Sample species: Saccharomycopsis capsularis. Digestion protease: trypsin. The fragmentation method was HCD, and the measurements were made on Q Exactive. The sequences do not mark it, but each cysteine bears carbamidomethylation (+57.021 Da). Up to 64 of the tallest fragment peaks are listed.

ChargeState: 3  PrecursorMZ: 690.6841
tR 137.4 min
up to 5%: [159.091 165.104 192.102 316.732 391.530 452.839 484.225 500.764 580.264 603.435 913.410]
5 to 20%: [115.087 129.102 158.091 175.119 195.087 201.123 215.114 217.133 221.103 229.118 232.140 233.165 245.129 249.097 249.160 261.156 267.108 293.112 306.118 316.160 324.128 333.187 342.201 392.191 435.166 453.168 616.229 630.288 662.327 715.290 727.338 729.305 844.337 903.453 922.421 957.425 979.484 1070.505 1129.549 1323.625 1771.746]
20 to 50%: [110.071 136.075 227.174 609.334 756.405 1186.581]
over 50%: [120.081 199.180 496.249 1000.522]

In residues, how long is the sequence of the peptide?
Residues: 17.

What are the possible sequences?
ILDLYEHGEPFFLYTGR, secure, 99%

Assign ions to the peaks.
mz,ion
175.119,y1+
232.140,y2+
333.187,y3+
496.249,y4+
609.334,y5+
756.405,y6+
1000.522,y8+
500.764,y8++
1129.549,y9+
1186.581,y10+
1323.625,y11+
662.327,y11++
922.421,y15++
227.174,b2+
342.201,b3+
1070.505,b9+
158.091,y1-NH3+
215.114,y2-NH3+
316.160,y3-NH3+
199.180,a2+
195.087,internal HG
201.123,internal LD-CO
217.133,internal PF-CO
229.118,internal LD
245.129,internal PF
249.097,internal EH-H2O
267.108,internal EH
293.112,internal YE
306.118,internal EHG-H2O
324.128,internal EHG
453.168,internal EHGE
110.071,Imm-H
120.081,Imm-F
136.075,Imm-Y

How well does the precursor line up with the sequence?
Referenced to the computed m/z of 690.6826, the error is +2.2 ppm.

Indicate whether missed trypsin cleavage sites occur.
No missed sites.

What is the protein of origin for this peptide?
Tryptophan--tRNA ligase, cytoplasmic (DASC09_013110, A0AAV5QH38, Saccharomycopsis crataegensis), residues 98 to 114.

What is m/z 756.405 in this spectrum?
m/z 756.405 is assigned as y6+, that is, the last 6 residues (FLYTGR), charge 1+.